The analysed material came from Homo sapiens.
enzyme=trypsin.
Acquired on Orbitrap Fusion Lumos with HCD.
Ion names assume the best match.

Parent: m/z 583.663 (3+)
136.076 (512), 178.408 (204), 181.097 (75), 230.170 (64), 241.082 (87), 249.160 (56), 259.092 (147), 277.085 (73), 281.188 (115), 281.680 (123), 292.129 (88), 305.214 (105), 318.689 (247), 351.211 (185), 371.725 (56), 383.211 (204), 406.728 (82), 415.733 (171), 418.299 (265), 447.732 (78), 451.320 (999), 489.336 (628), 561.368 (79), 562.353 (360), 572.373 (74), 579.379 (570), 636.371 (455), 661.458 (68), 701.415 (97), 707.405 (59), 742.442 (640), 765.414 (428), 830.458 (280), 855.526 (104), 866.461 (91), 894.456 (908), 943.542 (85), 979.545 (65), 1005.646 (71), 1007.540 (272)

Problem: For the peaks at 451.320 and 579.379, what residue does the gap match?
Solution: The gap comes to 128.059. The residue that fits is glutamine (Q), residue mass 128.059.

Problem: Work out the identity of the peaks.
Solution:
mz,ion
451.32,y1
579.38,y2
742.44,y3
371.73,y3²⁺
855.53,y4
418.30,b1
489.34,b2
636.37,b3
765.41,b4
894.46,b5
1007.54,b6
561.37,y2-H2O
562.35,y2-NH3
281.68,y2-NH3²⁺
572.37,b3-CH4SO
701.42,b4-CH4SO
830.46,b5-CH4SO
943.54,b6-CH4SO
866.46,a5
979.55,a6
241.08,internal-EE-H2O
259.09,internal-EE
277.09,internal-M(ox)E
292.13,internal-YQ
136.08,Y immonium
305.21,intact tag

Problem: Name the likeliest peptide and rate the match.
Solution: (tmtpro)-LAM(ox)EEIYQK(tmtpro), confident